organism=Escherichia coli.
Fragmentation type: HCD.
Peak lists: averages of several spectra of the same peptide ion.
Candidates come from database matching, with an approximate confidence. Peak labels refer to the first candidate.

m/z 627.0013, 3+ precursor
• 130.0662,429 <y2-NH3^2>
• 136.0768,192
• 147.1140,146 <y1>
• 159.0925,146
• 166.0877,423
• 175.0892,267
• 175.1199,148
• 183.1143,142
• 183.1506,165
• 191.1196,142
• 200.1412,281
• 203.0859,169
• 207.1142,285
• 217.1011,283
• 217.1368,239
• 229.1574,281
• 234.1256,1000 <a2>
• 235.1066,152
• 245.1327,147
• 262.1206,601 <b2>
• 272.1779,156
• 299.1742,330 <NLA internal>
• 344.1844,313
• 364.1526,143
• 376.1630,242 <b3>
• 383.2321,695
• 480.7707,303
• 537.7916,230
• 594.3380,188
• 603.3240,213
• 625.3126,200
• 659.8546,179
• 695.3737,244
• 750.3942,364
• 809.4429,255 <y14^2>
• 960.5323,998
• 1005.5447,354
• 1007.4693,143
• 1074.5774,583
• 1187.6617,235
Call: NFNLAMINPIFT(me)RGEK - toss-up, 60%; alternatively none of these - toss-up, 40%